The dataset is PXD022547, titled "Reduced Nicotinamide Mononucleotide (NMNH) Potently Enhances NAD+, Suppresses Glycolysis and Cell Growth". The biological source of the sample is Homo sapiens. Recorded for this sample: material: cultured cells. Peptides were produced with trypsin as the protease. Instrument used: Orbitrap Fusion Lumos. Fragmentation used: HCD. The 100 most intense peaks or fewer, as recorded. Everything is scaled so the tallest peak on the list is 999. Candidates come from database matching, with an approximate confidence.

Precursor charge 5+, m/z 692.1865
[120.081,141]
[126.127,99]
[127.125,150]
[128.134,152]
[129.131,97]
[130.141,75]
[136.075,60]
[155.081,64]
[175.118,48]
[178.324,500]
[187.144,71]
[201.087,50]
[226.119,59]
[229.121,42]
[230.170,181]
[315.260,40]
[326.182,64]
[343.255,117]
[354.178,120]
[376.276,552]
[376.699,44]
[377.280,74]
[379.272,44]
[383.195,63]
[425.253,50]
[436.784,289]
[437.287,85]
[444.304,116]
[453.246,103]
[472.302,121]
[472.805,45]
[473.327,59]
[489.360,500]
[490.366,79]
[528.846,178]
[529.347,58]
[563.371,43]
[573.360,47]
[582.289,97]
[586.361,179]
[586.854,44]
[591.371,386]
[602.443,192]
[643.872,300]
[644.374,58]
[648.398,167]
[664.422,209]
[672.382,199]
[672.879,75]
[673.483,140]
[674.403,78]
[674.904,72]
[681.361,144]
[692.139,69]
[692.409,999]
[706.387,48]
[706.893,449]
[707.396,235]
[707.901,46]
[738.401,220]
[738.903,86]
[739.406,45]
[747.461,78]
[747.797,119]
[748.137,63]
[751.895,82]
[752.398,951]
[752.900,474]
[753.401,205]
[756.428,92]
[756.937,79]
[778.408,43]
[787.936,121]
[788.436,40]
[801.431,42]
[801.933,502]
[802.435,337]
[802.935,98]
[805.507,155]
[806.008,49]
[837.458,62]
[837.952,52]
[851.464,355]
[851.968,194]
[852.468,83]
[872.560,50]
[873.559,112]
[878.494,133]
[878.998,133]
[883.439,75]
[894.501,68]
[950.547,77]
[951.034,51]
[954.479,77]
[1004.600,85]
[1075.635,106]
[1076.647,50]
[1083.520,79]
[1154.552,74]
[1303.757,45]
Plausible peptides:
1. [+229.1629]-AVK[+229.1629]N[+0.9840]AIDDGC[+57.0215]VVPGAGAVEVAMAEALIK[+229.1629] (confidence 98%)
Neutral mass: 3455.896 Da
Fragment annotation: 126.127 -> reporter, 127.125 -> reporter, 128.134 -> reporter, 129.131 -> reporter, 130.141 -> reporter, 155.081 -> internal PG, 201.087 -> internal AE, 226.119 -> internal PGA, 229.121 -> internal ID, 230.170 -> intact tag, 354.178 -> internal PGAGA, 376.276 -> y1, 377.280 -> y1 13C, 379.272 -> b3^2, 436.784 -> b4^2, 437.287 -> b4^2 13C, 453.246 -> internal PGAGAV, 472.302 -> b5^2, 472.805 -> b5^2 13C, 489.360 -> y2, 490.366 -> y2 13C, 528.846 -> b6^2, 529.347 -> b6^2 13C, 586.361 -> b7^2, 602.443 -> y3, 643.872 -> b8^2, 644.374 -> b8^2 13C, 672.382 -> b9^2, 672.879 -> b9^2 13C, 673.483 -> y4, 752.398 -> b10^2, 752.900 -> b10^2 13C, 753.401 -> b10^2 13C2, 801.933 -> b11^2, 802.435 -> b11^2 13C, 802.935 -> b11^2 13C2, 851.464 -> b12^2, 851.968 -> b12^2 13C, 852.468 -> b12^2 13C2, 872.560 -> b4, 873.559 -> y6, 878.494 -> y16^2, 878.998 -> y16^2 13C, 1004.600 -> y7, 1075.635 -> y8, 1076.647 -> y8 13C, 1303.757 -> y10